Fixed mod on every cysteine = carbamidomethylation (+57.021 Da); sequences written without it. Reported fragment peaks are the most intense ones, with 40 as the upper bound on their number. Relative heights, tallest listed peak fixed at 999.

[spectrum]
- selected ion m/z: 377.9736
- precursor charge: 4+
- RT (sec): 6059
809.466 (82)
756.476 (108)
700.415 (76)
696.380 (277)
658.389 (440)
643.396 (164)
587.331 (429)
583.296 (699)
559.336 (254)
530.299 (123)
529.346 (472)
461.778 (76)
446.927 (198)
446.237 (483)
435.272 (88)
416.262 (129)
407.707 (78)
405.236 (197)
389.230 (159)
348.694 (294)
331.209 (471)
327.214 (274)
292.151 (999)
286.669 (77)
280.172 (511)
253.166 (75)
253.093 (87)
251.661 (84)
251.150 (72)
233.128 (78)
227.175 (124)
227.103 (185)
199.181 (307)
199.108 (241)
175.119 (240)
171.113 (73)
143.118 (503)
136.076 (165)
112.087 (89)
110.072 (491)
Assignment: GLRPYLLIHDGVR (0.99)
Error: +2.0 ppm | Cleavages seen: 9 of 12 | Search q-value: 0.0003 | Taxon: Homo sapiens
Identified fragments:
175.119	y1
331.209	y3
446.237	y4
583.296	y5
292.151	y5^2
696.380	y6
348.694	y6^2
809.466	y7
405.236	y7^2
461.778	y8^2
446.927	y11^3
171.113	b2
327.214	b3
587.331	b5
700.415	b6
143.118	a2
559.336	a5
199.181	int. LL-CO
227.175	int. LL
251.150	int. IH
253.093	int. HD
110.072	immonium H
112.087	immonium R-NH3
136.076	immonium Y

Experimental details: Species of origin: Homo sapiens. The sample: material: brain tissue; clinical group: idiopathic Parkinson's disease. For digestion, trypsin was used. Fragmentation was carried out by HCD, with Q Exactive HF as the instrument.